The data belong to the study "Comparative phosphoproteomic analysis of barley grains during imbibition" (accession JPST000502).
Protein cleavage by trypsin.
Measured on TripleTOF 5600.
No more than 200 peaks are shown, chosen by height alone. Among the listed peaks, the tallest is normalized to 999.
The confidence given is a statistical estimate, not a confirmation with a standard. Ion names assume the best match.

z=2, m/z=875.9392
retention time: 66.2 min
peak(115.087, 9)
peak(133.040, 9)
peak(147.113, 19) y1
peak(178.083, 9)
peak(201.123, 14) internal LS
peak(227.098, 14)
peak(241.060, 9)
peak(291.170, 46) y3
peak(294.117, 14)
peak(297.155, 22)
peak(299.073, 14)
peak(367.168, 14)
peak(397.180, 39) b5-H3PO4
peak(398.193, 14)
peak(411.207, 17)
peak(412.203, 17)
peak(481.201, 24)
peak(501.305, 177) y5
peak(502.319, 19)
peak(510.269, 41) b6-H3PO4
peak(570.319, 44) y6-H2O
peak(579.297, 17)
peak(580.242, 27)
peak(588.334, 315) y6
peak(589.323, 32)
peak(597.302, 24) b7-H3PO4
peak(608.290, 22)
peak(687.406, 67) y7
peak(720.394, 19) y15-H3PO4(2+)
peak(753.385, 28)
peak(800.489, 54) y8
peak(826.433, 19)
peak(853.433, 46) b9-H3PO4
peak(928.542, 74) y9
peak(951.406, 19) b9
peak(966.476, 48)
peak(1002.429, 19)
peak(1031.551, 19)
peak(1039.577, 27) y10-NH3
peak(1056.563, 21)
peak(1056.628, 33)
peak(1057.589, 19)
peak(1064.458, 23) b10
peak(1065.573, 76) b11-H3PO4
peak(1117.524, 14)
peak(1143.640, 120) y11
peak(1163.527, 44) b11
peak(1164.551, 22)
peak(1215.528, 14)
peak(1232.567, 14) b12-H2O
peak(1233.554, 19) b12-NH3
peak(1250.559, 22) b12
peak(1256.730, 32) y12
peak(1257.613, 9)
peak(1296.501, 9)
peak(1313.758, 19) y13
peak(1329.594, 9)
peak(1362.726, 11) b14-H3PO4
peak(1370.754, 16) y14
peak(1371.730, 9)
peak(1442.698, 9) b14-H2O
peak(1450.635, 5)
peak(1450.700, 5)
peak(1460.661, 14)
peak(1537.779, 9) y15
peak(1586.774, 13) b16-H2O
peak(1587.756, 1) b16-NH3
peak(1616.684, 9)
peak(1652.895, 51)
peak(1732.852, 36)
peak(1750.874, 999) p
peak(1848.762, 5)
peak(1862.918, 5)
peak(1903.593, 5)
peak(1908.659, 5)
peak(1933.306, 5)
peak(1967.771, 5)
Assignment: VNS(ph)GGLSQQLVSPLGSK
Conf.: 0.99
PTMs: phosphorylation on S3
Elemental formula: C71H124N21O28P
Theoretical neutral mass: 1749.8662 Da
Intensity explained: 77%
Cleavages seen: 12 of 16
Residues whose order the peaks leave open: V1-N2, S7-Q8, P13-L14, G15-S16